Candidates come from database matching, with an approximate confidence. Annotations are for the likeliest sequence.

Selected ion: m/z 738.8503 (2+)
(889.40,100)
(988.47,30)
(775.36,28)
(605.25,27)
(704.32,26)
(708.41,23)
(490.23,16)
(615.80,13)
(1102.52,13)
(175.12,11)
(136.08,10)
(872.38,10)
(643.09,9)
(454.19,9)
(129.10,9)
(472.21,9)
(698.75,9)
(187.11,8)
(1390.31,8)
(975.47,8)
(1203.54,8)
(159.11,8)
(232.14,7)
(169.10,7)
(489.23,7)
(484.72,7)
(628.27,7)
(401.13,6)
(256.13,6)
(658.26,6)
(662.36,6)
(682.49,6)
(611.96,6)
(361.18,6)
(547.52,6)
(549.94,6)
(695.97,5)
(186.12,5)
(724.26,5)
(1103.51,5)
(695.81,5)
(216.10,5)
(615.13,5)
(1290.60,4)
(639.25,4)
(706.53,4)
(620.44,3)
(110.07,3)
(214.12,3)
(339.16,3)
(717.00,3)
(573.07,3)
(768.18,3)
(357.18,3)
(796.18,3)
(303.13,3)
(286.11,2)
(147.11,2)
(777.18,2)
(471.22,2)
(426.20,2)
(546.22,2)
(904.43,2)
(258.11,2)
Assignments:
* 159.11 = a2
* 169.10 = b2-H2O
* 175.12 = y1
* 186.12 = internal NV-CO
* 187.11 = b2
* 214.12 = internal NV
* 216.10 = internal TN
* 232.14 = y2
* 256.13 = b3-H2O
* 303.13 = internal STN
* 357.18 = b4-H2O
* 361.18 = y3
* 471.22 = b5-H2O
* 472.21 = b5-NH3
* 489.23 = b5
* 490.23 = y4
* 605.25 = y5
* 704.32 = y6
* 775.36 = y7
* 872.38 = y8-NH3
* 889.40 = y8
* 988.47 = y9
* 1102.52 = y10
* 1290.60 = y12
Interpretation: VSSTNVNAVDEEGR [99%]
Theoretical neutral mass: 1475.6852 Da | Precursor error: +0.6 ppm | Matched intensity: 60% | Bond coverage: 11 of 13 | Source protein: AB hydrolase-1 domain-containing protein (Tb08.26E13.490, Q57X06) | Measured neutral mass: 1475.686 Da | Order not fixed by the main ion series: V1-S2, S3-T4

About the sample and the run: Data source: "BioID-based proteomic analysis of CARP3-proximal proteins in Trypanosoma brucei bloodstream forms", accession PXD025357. The sample analysed here came from Trypanosoma brucei. Sample details: material: cells; time: bloodstream form. Protein cleavage by trypsin. For these measurements the instrument was Q Exactive. These are deconvoluted peaks, so an ion of higher charge, the precursor included, can appear at its 1+ m/z.